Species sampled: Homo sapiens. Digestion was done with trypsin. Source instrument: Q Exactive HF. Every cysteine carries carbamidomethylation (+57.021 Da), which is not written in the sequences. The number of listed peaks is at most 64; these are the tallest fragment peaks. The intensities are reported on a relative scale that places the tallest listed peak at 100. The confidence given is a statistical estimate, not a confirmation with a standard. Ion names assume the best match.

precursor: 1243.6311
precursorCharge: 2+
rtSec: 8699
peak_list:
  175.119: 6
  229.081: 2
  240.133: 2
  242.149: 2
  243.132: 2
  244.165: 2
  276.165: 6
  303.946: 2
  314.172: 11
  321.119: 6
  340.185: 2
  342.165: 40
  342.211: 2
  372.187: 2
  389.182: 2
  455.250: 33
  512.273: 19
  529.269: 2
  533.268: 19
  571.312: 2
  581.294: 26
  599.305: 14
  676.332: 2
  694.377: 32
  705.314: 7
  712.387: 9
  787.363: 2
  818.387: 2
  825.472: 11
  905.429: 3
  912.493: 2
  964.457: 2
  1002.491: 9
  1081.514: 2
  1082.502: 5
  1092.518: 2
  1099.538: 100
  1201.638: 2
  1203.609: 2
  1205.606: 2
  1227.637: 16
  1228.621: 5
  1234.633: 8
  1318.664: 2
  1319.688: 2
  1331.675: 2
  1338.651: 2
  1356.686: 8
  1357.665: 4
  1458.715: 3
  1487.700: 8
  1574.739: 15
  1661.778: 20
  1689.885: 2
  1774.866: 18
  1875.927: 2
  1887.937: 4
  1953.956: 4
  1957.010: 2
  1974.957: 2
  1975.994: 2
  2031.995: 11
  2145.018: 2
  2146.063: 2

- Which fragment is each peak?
  175.119 y1+ +R; 276.165 y2+ +T; 533.268 y4+ +QE; 705.314 y6+ +GD; 818.387 y7+ +L; 905.429 y8+ +S; 1002.491 y9+ +P; 1099.538 y10+ +P; 1227.637 y11+ +K; 1356.686 y12+ +E; 1487.700 y13+ +M; 1574.739 y14+ +S; 1661.778 y15+ +S; 1774.866 y16+ +L; 1887.937 y17+ +I; 1974.957 y18+ +S; 2031.995 y19+ +G; 229.081 b2+ +(+42.01)-AD; 342.165 b3+ +L; 455.250 b4+ +L; 512.273 b5+ +G; 599.305 b6+ +S; 712.387 b7+ +I; 825.472 b8+ +L; 912.493 b9+ +S; 1953.956 b19+; 1081.514 y10-H2O+; 1082.502 y10-NH3+; 1338.651 y12-H2O+; 581.294 b6-H2O+; 694.377 b7-H2O+; 314.172 a3+; 571.312 a6+; 1234.633 p-H2O++; 389.182 internal-MEK

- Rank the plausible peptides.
  (+42.01)-ADLLGSILSSMEKPPSLGDQETR
Estimated confidence: firm, 99%
Alternatives: nothing close

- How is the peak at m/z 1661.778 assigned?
  m/z 1661.778 = y15+; the last 15 residues (SSMEKPPSLGDQETR), charge 1+.

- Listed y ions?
  y1, y2, y4, y6, y7, y8, y9, y10, y11, y12, y13, y14, y15, y16, y17, y18 and y19.

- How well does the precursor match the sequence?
  The theoretical m/z is 1243.6258, which gives an error of +4.3 ppm.